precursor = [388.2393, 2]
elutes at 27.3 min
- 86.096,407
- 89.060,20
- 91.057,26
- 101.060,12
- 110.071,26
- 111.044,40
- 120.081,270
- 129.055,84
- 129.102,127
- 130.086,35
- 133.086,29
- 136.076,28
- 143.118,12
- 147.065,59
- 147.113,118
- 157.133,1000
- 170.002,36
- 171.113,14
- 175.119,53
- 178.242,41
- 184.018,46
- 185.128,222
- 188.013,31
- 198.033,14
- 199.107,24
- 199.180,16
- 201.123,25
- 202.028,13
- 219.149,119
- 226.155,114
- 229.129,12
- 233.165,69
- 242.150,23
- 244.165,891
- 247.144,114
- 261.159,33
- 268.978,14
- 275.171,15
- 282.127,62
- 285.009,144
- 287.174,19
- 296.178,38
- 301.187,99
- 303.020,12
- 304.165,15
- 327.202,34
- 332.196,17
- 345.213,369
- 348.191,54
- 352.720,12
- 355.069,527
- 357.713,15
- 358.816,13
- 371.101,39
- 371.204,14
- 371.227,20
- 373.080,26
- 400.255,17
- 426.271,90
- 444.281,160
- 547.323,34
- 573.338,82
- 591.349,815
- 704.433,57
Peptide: ALFVTPK
Posterior probability: 0.99
Mods: none | Error: +0.1 ppm | Matched intensity: 76% | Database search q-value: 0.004 | Protein: 2',3'-cyclic-nucleotide 3'-phosphodiesterase (CNP, P09543) | Position in protein: 288-294 | Protein's organism: Homo sapiens | Observed mass: 774.464 Da | Order taken from the database: none
Peak assignments:
- 86.096,407 imm(L/I)
- 89.060,20 unknown
- 91.057,26 unknown
- 101.060,12 unknown
- 110.071,26 unknown
- 111.044,40 unknown
- 120.081,270 imm(F)
- 129.055,84 unknown
- 129.102,127 y1-H2O
- 130.086,35 y1-NH3
- 133.086,29 unknown
- 136.076,28 unknown
- 143.118,12 unknown
- 147.065,59 unknown
- 147.113,118 y1
- 157.133,1000 a2
- 170.002,36 unknown
- 171.113,14 int(TP-CO)
- 175.119,53 unknown
- 178.242,41 unknown
- 184.018,46 unknown
- 185.128,222 b2
- 188.013,31 unknown
- 198.033,14 unknown
- 199.107,24 int(TP)
- 199.180,16 unknown
- 201.123,25 int(VT)
- 202.028,13 unknown
- 219.149,119 int(FV-CO)
- 226.155,114 y2-H2O
- 229.129,12 unknown
- 233.165,69 int(LF-CO)
- 242.150,23 unknown
- 244.165,891 y2
- 247.144,114 int(FV)
- 261.159,33 int(LF)
- 268.978,14 unknown
- 275.171,15 unknown
- 282.127,62 unknown
- 285.009,144 unknown
- 287.174,19 y5-H2O++
- 296.178,38 y5++
- 301.187,99 unknown
- 303.020,12 unknown
- 304.165,15 unknown
- 327.202,34 y3-H2O
- 332.196,17 b3
- 345.213,369 y3
- 348.191,54 int(FVT)
- 352.720,12 y6++
- 355.069,527 unknown
- 357.713,15 unknown
- 358.816,13 unknown
- 371.101,39 unknown
- 371.204,14 unknown
- 371.227,20 unknown
- 373.080,26 unknown
- 400.255,17 unknown
- 426.271,90 y4-H2O
- 444.281,160 y4
- 547.323,34 unknown
- 573.338,82 y5-H2O
- 591.349,815 y5
- 704.433,57 y6

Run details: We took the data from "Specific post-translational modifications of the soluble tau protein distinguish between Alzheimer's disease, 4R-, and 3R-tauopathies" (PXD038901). Species: Homo sapiens. Experimental condition: material: post mortem brain cortex. Digestion enzyme: trypsin. Run on Orbitrap Fusion Lumos, fragmented with HCD.